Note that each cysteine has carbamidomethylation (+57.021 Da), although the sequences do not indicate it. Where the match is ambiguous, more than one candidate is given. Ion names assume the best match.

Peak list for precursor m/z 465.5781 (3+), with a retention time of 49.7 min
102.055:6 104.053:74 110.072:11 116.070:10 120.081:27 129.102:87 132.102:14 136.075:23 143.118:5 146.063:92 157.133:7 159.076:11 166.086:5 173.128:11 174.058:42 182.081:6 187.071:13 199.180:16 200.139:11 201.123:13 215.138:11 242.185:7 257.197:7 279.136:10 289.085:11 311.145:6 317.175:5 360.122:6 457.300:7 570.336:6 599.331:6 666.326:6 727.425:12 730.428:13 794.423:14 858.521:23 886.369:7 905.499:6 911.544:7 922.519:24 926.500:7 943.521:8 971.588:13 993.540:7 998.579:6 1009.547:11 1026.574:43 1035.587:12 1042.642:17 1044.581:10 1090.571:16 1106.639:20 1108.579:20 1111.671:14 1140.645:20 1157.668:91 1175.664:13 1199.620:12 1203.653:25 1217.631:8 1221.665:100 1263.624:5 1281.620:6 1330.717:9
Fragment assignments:
132.102	y1
279.136	y2
666.326	y5
794.423	y6
922.519	y7
1106.639	y9
1221.665	y10
174.058	b1
289.085	b2
360.122	b3
1263.624	b10
215.138	y2-CH4SO
730.428	y6-CH4SO
858.521	y7-CH4SO
905.499	y7-NH3
1042.642	y9-CH4SO
1157.668	y10-CH4SO
1203.653	y10-H2O
1199.620	b10-CH4SO
146.063	a1
104.053	Imm-M
Hits:
  (+42.01)-MDAIKKKMQM(+15.99)L (85%)
  (+42.01)-MDAIKKKM(+15.99)QML (10%)
PTMs: acetylation on the N-terminus and oxidation on M10; Chemical formula: C59H107N15O17S3; Intensity explained: 53%; Backbone bonds with an ion: 8 of 10; Observed mass: 1393.712 Da

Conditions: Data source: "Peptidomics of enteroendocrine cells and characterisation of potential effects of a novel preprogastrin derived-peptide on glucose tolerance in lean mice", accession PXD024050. Derived from Mus musculus. Digestion protocol: none (no protease). Acquired on Q Exactive.